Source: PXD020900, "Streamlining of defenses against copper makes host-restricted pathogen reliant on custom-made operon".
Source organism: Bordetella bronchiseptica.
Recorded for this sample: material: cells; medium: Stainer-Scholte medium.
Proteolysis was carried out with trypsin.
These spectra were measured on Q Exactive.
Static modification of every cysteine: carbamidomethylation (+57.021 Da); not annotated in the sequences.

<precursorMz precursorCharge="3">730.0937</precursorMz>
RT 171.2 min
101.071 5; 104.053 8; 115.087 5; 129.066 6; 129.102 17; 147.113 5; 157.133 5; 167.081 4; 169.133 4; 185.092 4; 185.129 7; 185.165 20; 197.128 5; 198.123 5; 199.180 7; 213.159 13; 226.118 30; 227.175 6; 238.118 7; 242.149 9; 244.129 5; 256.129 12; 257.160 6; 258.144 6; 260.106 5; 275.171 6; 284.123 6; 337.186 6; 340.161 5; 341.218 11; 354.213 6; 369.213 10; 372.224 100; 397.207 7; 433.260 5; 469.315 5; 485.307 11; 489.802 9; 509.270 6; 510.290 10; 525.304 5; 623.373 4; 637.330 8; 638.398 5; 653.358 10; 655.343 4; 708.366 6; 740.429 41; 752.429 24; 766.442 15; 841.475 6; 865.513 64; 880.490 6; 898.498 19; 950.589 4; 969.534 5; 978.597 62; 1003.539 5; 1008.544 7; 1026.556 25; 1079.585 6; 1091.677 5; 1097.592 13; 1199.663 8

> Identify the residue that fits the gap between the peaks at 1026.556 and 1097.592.
Gap: 71.036 | Match: alanine (A) | Residue mass: 71.037

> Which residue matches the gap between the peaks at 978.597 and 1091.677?
They sit 113.080 apart, and that matches leucine or isoleucine (L/I) (residue mass 113.084).

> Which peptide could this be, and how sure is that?
LVGAKPDAILIAGAGTPSALPQK [0.98]

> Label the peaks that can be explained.
* 101.07 = imm Q
* 129.07 = int(GA)
* 129.10 = y1-H2O
* 147.11 = y1
* 157.13 = int(AI-CO)
* 167.08 = int(PS-H2O)
* 185.09 = int(PS)
* 185.13 = int(AI)
* 185.17 = a2
* 198.12 = int(PQ-CO)
* 199.18 = int(IL-CO)
* 213.16 = b2
* 226.12 = int(PQ)
* 227.18 = int(IL)
* 238.12 = int(GTP-H2O)
* 242.15 = int(IAG)
* 256.13 = int(GTP)
* 257.16 = y2-H2O
* 258.14 = y2-NH3
* 275.17 = y2
* 284.12 = int(PDA)
* 341.22 = b4
* 354.21 = y3-H2O
* 369.21 = int(PSAL)
* 372.22 = y3
* 397.21 = int(PDAI)
* 433.26 = b9^2
* 469.32 = b5
* 485.31 = y4
* 489.80 = b10^2
* 510.29 = int(PDAIL)
* 623.37 = int(PDAILI)
* 740.43 = y7
* 752.43 = b8
* 841.48 = y8
* 865.51 = b9
* 880.49 = y9-H2O
* 898.50 = y9
* 969.53 = y10
* 978.60 = b10
* 1008.54 = y11-H2O
* 1026.56 = y11
* 1079.59 = y12-H2O
* 1091.68 = b11
* 1097.59 = y12

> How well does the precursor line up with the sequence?
Against the calculated m/z of 730.0948, the error is -1.6 ppm.

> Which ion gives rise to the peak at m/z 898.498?
m/z 898.498 represents y9, namely the last 9 residues (GTPSALPQK), charge 1+.